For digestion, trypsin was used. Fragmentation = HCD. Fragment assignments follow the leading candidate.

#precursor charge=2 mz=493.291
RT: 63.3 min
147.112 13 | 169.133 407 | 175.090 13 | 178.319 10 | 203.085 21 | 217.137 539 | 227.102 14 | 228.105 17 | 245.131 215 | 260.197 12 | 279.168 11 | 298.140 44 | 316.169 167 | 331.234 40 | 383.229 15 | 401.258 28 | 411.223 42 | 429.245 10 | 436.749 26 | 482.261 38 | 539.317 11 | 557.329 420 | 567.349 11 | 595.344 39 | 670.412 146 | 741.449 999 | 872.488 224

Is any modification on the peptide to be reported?
No modifications to list.

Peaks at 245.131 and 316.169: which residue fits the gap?
That is a gap of 71.038, so it matches alanine (A) (residue mass 71.037).

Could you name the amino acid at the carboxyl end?
That is lysine (K).

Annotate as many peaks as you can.
147.11 y1 | 260.20 y2 | 331.23 y3 | 557.33 y5 | 279.17 y5(2+) | 670.41 y6 | 741.45 y7 | 872.49 y8 | 436.75 y8(2+) | 245.13 b2 | 316.17 b3 | 539.32 y5-18 | 217.14 a2 | 175.09 MA-28 internal | 203.09 MA internal | 227.10 PE internal | 298.14 PEA internal | 411.22 ALPE internal

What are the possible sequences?
LMALPEALK, 0.99

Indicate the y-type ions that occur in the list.
y1, y2, y3, y5, y6, y7 and y8.